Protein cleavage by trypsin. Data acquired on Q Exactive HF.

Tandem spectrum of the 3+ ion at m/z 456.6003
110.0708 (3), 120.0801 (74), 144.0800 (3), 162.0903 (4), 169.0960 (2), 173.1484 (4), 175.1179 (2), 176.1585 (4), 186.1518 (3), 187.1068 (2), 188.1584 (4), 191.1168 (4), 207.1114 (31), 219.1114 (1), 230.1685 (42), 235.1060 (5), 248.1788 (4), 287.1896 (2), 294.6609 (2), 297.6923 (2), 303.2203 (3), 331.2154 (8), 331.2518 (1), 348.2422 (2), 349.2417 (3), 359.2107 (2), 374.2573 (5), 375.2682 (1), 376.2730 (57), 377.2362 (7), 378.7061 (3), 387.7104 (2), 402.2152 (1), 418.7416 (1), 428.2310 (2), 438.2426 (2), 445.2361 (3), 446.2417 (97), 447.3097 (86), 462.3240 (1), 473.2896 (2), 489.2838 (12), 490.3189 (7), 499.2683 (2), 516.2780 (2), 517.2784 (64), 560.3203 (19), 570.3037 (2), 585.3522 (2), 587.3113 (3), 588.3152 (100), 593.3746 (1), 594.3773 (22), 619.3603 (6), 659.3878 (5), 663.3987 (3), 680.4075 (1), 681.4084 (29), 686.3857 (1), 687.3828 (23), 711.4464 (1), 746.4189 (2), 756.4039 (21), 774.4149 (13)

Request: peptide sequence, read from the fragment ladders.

The precursor sits at m/z 456.6003 with charge 3+, so the neutral mass is 1366.779 Da.

y ions: C-terminus first, starting mass water plus a proton (19.018):
y1 376.2730: +357.2552 = K(+229.16)
y2 447.3097: +71.0367 = A
y3 594.3773: +147.0676 = F
y4 681.4084: +87.0311 = S
Taking the last y ion from MH+ leaves 686.38 = a gap that this step does not resolve

We read the b series from the N-terminus, starting from a proton (1.007):
b1 331.2154: +330.2081 = T with the terminal +229.16
b2 446.2417: +115.0263 = D
b3 517.2784: +71.0367 = A
b4 588.3152: +71.0368 = A
b5 687.3828: +99.0676 = V
b6 774.4149: +87.0321 = S
MH+ minus water minus the last b ion: 575.36 = a gap that this step does not resolve

Peptide match (+229.16)-TDAAVSFAK(+229.16); calc. mass 1366.786 Da.

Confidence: very high
Fragment matches: 120.08 immonium F, 169.10 VS-H2O internal, 187.11 VS internal, 191.12 FA-CO internal, 207.11 SF-CO internal, 219.11 FA internal, 230.17 whole tag, 235.11 SF internal, 297.69 y3++, 303.22 a1, 331.22 b1, 376.27 y1, 428.23 b2-H2O, 446.24 b2, 447.31 y2, 489.28 a3, 499.27 b3-H2O, 517.28 b3, 560.32 a4, 570.30 b4-H2O, 588.32 b4, 594.38 y3, 659.39 a5, 663.40 y4-H2O, 681.41 y4, 687.38 b5, 746.42 a6, 756.40 b6-H2O, 774.41 b6